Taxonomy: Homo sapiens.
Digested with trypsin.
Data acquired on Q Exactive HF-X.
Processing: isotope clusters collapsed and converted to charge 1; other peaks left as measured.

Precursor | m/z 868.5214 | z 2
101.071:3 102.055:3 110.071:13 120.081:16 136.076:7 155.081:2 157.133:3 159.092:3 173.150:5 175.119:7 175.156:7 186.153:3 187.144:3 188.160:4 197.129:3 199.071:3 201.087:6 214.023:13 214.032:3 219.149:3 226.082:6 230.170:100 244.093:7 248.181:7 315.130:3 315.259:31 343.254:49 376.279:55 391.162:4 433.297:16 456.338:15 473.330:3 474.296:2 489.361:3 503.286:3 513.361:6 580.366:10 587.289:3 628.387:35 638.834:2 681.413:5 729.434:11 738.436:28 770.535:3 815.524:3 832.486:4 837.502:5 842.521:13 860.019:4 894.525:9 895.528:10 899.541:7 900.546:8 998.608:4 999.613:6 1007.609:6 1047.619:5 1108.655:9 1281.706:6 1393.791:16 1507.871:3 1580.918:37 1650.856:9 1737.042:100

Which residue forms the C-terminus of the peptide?
Lysine [K].

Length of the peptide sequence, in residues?
It has 13 residues.

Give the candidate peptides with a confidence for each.
(tmt)-ILGDTLGVGTFGK(tmt), 0.99

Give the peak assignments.
120.081 (imm. F) | 230.170 (whole tag) | 315.259 (a1+) | 343.254 (b1+) | 376.279 (y1+) | 433.297 (y2+) | 456.338 (b2+) | 513.361 (b3+) | 580.366 (y3+) | 628.387 (b4+) | 681.413 (y4+) | 729.434 (b5+) | 738.436 (y5+) | 837.502 (y6+) | 842.521 (b6+) | 894.525 (y7+) | 899.541 (b7+) | 900.546 (b7+ isotope) | 998.608 (b8+) | 1007.609 (y8+) | 1108.655 (y9+) | 1393.791 (y12+)

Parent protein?
5'-AMP-activated protein kinase catalytic subunit alpha-1 (PRKAA1, Q13131), residues 28 to 40.